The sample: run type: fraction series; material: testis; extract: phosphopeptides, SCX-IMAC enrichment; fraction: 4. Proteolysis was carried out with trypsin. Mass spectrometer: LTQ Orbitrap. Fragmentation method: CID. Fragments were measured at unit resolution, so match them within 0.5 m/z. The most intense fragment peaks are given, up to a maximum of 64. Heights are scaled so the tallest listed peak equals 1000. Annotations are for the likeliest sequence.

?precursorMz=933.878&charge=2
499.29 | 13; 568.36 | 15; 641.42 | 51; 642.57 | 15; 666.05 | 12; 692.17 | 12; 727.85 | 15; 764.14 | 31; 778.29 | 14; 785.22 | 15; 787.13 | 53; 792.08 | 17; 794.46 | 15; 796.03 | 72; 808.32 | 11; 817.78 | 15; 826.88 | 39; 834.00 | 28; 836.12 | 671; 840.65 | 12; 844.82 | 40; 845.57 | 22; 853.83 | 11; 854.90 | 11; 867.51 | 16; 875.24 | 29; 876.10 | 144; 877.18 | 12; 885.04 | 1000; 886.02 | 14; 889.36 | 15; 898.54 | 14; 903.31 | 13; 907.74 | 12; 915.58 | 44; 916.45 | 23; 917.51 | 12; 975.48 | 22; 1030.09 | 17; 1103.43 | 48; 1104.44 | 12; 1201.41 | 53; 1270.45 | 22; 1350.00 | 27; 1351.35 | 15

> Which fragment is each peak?
y6 (641.42) | y8 (975.48) | y10 (1201.41) | y14++ (834.00) | y10-H3PO4 (1103.43) | y11-H3PO4 (1270.45) | b6-H3PO4 (568.36) | b8-H3PO4 (794.46) | precursor-H3PO4++ (885.04) | y6 isotope (642.57)

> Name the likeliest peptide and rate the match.
  VTNAIS[Phospho]PES[Phospho]S[Phospho]PGVGRR, probability 0.99

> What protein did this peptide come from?
Pericentriolar material 1 protein (Pcm1, Q9R0L6), residues 60 to 75.

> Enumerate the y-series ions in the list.
y6, y8, y10 and y14.